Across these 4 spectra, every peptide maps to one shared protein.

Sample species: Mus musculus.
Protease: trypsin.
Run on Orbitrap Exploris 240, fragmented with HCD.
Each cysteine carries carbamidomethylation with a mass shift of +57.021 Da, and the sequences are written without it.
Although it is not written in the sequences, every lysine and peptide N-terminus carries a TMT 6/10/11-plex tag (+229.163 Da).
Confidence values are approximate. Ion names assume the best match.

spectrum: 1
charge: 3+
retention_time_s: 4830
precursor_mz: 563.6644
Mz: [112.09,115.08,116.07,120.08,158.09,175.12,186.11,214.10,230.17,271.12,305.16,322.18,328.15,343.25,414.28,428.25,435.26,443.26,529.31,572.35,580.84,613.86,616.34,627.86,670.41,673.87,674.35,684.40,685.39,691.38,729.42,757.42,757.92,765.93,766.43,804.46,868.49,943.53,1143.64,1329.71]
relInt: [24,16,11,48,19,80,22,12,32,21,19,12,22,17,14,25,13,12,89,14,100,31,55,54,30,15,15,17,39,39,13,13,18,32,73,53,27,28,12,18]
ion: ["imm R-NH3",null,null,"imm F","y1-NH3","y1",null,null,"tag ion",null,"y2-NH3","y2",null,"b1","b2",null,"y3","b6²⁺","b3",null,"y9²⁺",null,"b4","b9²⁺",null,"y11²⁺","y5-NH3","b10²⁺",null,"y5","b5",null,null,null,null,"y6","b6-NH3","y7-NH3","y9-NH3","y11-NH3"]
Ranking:
#1 LADSLRLQQLFR (99%)

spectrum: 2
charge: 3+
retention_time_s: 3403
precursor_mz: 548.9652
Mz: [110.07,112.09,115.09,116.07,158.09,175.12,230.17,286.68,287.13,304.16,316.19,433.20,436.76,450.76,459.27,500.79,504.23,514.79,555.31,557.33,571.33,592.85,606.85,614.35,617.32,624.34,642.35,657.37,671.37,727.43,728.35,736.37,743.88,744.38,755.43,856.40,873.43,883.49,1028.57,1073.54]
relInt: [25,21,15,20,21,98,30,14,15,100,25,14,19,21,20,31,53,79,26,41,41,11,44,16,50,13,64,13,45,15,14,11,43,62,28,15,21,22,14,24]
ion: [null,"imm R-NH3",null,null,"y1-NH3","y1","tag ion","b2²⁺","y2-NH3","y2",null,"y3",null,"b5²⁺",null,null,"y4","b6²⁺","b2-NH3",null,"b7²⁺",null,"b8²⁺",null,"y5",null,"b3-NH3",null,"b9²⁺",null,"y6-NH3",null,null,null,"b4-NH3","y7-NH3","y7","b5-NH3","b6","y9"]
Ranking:
#1 WRSLQQLAEER (99%)

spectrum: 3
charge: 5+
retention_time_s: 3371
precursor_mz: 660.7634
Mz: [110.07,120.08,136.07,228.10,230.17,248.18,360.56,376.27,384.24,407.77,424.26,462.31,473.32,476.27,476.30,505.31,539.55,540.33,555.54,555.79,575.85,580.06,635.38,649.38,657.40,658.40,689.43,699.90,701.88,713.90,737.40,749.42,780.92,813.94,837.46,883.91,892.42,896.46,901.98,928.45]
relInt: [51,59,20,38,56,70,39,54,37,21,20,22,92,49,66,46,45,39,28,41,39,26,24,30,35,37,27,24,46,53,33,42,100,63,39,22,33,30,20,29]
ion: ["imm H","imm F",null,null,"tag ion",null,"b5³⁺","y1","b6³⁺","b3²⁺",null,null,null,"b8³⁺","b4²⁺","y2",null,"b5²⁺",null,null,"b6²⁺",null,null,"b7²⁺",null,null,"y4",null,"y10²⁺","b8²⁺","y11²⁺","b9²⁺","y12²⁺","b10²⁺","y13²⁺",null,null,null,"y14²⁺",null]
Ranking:
#1 VQKHQAFEAELSANQSRIDALEK (99%)

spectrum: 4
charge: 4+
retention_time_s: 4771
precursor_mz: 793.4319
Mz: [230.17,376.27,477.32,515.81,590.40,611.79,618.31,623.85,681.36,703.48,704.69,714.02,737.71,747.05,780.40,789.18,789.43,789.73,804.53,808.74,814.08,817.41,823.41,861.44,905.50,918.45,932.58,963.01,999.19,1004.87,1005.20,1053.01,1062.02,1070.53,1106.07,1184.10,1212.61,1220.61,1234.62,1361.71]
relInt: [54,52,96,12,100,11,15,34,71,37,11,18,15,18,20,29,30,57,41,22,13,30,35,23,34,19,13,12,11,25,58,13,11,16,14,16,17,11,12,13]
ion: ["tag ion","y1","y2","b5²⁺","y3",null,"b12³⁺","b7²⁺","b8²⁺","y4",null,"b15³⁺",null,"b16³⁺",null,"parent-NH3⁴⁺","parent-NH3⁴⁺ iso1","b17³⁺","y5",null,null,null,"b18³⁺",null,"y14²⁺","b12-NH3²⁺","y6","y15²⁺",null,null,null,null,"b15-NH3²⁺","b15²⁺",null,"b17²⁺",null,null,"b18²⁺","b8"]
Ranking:
#1 ENSLKTDDYGRDLSSVQTLLTK (99%)

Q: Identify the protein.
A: Spectrin alpha chain, non-erythrocytic 1 (Sptan1, P16546).